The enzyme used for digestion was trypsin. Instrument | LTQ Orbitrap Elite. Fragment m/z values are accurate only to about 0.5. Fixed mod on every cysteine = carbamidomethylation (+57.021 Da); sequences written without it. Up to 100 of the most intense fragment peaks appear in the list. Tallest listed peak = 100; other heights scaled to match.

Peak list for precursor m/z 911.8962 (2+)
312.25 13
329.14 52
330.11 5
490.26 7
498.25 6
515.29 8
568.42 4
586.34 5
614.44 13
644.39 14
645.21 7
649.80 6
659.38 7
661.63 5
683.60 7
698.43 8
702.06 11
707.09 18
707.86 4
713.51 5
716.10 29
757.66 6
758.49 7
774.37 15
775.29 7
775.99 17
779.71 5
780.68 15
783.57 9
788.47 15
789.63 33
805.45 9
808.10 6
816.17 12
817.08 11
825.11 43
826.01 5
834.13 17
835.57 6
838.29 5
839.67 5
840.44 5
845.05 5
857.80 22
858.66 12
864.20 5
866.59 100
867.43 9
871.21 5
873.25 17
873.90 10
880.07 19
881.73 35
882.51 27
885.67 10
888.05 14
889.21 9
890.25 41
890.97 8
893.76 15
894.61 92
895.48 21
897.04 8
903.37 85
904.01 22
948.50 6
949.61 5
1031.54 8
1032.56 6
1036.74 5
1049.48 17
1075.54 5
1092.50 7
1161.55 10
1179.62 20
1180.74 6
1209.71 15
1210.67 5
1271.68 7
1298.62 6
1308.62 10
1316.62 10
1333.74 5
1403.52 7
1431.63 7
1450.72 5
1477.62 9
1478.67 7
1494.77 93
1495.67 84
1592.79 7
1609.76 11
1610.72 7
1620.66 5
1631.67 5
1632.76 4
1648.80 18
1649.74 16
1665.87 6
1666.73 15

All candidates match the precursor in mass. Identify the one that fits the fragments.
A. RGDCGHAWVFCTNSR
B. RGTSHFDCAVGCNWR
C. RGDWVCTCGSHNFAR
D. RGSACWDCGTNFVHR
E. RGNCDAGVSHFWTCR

Which one? C, RGDWVCTCGSHNFAR.

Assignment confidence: 99%
Fragment ions: 312.25 b3-NH3; 329.14 b3; 490.26 y4-NH3; 498.25 b4-NH3; 515.29 b4; 586.34 a5; 614.44 b5; 644.39 y5; 645.21 y5 isotope; 713.51 y6-H2O; 716.10 b12^2; 774.37 b6; 775.29 b6 isotope; 788.47 y7; 789.63 b13^2; 805.45 y13^2; 825.11 b14^2 or y14-H2O^2; 834.13 y14^2; 903.37 parent-H2O^2; 948.50 y8; 1031.54 y9-H2O; 1049.48 y9; 1075.54 b9-NH3; 1092.50 b9; 1161.55 b10-H2O; 1179.62 b10; 1180.74 b10 isotope; 1209.71 y10; 1210.67 y10 isotope; 1298.62 b11-H2O; 1308.62 y11; 1316.62 b11; 1477.62 y12-NH3; 1478.67 y12-NH3 isotope; 1494.77 y12; 1495.67 y12 isotope; 1592.79 y13-NH3; 1609.76 y13; 1610.72 y13 isotope; 1631.67 b14-NH3; 1632.76 b14-NH3 isotope; 1648.80 b14; 1649.74 b14 isotope; 1666.73 y14